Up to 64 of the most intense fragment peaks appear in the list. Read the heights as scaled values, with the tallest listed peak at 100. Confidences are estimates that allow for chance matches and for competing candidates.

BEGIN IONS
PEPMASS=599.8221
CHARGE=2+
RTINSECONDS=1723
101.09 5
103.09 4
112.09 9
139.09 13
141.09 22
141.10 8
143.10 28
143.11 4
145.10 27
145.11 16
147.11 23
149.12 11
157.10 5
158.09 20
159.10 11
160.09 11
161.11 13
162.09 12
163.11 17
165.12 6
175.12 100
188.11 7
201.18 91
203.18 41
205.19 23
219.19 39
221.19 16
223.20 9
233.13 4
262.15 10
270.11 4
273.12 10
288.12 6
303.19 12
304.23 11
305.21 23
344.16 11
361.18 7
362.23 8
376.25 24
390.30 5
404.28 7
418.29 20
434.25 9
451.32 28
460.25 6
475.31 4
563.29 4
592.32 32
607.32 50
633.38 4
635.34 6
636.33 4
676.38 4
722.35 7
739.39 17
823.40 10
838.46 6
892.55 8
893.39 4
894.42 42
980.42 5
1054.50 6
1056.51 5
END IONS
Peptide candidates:
1) (+304.21)-ATDFVADR (99%)
PTMs: an iTRAQ 8-plex tag on the N-terminus
Monoisotopic mass: 1197.6297 Da
Precursor error: -0.0 ppm
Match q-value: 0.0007
Observed mass: 1197.630 Da
Fragment assignments: 112.09 = R-NH3 immonium | 158.09 = y1-NH3 | 175.12 = y1 | 273.12 = y2-NH3 | 344.16 = y3-NH3 | 361.18 = y3 | 376.25 = b1 | 460.25 = y4 | 592.32 = b3 | 607.32 = y5 | 722.35 = y6 | 739.39 = b4 | 823.40 = y7 | 838.46 = b5

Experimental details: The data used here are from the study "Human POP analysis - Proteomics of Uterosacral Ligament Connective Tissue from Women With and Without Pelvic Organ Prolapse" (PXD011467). Biological source: Homo sapiens. Experimental condition: material: uterosacral ligament connective tissue. Protease for the digest: trypsin. Instrument: Q Exactive.